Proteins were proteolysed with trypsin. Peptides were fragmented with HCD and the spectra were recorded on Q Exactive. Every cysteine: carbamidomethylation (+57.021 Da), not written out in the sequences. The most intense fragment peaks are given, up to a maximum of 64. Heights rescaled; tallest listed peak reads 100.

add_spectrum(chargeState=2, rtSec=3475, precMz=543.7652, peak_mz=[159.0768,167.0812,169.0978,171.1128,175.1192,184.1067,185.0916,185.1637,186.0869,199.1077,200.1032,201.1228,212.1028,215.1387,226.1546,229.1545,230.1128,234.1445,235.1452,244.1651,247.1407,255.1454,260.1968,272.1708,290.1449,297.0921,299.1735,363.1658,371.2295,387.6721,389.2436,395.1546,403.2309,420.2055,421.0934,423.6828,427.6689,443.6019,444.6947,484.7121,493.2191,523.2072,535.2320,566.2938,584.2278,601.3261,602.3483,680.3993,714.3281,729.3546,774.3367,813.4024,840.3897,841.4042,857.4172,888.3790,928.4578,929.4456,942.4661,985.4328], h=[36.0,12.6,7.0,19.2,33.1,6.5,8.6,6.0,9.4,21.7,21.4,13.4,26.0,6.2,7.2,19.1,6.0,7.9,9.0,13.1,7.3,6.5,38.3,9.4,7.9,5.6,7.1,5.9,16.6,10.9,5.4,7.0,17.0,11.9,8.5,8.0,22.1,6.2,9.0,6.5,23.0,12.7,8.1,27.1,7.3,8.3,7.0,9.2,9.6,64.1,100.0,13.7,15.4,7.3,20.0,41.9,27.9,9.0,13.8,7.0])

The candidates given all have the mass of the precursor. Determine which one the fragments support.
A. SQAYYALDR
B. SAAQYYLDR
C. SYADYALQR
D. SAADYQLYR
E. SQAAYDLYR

Answer: B

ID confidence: 0.99
Fragment matches: b2 at 159.08, y1 at 175.12, b3-H2O at 212.10, b3 at 230.11, y2 at 290.14, int. AQY at 363.17, y3 at 403.23, y6-H2O++ at 420.21, y4 at 566.29, y5 at 729.35, y6-NH3 at 840.39, y6 at 857.42, y7 at 928.46